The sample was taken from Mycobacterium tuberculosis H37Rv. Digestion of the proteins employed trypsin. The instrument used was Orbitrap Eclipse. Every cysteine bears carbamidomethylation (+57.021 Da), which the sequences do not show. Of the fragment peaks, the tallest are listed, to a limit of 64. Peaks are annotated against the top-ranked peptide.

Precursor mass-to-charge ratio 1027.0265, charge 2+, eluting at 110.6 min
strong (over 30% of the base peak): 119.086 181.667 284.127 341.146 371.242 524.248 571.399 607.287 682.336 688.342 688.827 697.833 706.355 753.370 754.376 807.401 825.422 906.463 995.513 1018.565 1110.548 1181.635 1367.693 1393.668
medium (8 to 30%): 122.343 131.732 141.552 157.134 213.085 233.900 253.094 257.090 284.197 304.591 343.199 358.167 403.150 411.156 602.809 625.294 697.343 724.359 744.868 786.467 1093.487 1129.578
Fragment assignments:
1129.578  y12
253.094  b2
411.156  b4
524.248  b5
625.294  b6
724.359  b7
825.422  b8
995.513  b10
1110.548  b11
1393.668  b14
697.343  b14^2+
607.287  b6-H2O
706.355  b7-H2O
807.401  b8-H2O
906.463  b9-H2O
744.868  b15-H2O^2+
284.127  internal ADP
284.197  internal LVA
343.199  internal AALS
Likeliest peptide: DHSALTVTVADPEGLVAALSS
P(correct): 99%
PTMs: none | Elemental formula: C88H145N23O33 | Precursor mass error: +0.5 ppm | Cleavages seen: 10 of 20 | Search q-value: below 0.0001 | From protein: Conserved protein (Rv3032A, I6X630) | Protein positions: 109-129 | Organism: Mycobacterium tuberculosis | Neutral mass: 2052.038 Da